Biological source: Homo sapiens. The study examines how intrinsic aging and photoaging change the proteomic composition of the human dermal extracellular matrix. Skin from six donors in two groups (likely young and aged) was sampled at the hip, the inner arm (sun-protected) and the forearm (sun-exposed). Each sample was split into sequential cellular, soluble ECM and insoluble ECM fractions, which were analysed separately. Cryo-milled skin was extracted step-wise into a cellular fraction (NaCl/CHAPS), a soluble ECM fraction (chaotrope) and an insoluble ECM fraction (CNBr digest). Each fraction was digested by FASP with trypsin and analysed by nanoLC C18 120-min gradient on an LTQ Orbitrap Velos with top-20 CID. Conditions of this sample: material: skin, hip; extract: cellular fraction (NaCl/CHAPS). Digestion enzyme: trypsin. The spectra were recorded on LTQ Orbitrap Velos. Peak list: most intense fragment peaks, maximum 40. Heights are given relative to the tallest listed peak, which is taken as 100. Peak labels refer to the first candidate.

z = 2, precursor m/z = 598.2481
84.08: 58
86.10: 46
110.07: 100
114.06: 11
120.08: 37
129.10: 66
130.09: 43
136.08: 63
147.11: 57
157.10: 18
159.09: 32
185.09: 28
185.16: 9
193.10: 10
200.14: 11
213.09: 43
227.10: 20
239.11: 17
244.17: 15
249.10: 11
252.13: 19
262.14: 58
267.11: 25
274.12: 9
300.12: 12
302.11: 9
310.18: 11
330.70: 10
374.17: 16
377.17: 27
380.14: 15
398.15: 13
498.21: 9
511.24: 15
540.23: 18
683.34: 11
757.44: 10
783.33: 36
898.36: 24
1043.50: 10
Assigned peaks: imm(K-17) at 84.08, b1 at 114.06, y1-18 at 129.10, y1-17 at 130.09, imm(Y) at 136.08, y1 at 147.11, imm(W) at 159.09, y2 at 262.14, SPD internal at 300.12, y3 at 377.17, y8^2 at 498.21, y4 at 540.23, y6 at 783.33, y7 at 898.36
Sequence: [Acetyl]-ASPDWGYDDK
Match confidence: 99%
Alternative assignments: none
Formula: C53H70N12O20
Calculated monoisotopic mass: 1194.4829 Da
Intensity explained: 49%
Bond coverage: 8 of 9
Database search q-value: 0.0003
Protein match: Carbonic anhydrase 1 (CA1, P00915)
Residues: 2-11
Taxon: Homo sapiens